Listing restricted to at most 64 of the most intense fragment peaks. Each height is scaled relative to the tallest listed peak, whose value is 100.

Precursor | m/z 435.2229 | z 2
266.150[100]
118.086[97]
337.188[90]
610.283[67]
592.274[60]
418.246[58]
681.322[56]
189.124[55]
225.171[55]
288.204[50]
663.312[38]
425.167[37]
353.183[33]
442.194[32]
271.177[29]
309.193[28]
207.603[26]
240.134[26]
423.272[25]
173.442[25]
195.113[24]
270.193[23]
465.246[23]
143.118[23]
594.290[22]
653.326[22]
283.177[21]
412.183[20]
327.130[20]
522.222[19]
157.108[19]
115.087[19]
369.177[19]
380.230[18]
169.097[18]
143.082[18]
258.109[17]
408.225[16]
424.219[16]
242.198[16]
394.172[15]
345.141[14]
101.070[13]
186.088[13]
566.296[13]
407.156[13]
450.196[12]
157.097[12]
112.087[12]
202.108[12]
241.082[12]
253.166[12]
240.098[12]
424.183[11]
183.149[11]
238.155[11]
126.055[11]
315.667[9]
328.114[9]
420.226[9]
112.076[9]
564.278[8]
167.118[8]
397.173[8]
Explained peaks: int. PPA (266.150), y1 (118.086), int. PPAA (337.188), b6 (610.283), b6-H2O (592.274), b7 (681.322), y2 (189.124), b7-H2O (663.312), b4-NH3 (425.167), int. SPPA (353.183), b4 (442.194), int. PAA (240.134), a7 (653.326), b3-H2O (327.130), b5-NH3 (522.222), b2 (258.109), int. PPAAA (408.225), b3 (345.141), a1 (101.070), b2-NH3 (241.082), b2-H2O (240.098), b4-H2O (424.183), b3-NH3 (328.114)
Candidate: QESPPAAAV (confidence 0.99)
Modifications: none
Calculated monoisotopic mass: 868.4290 Da
Precursor mass error: +2.5 ppm
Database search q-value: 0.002
Protein match: Apoptosis-stimulating of p53 protein 2 (TP53BP2, Q13625)
Species: Homo sapiens

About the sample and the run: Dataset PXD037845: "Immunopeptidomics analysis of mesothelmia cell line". The sample under study is from Homo sapiens. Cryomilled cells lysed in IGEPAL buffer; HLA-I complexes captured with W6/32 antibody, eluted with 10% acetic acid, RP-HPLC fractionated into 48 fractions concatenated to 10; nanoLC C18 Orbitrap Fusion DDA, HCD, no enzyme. Which protease was used? None; the peptides were measured undigested. Instrument | Orbitrap Fusion.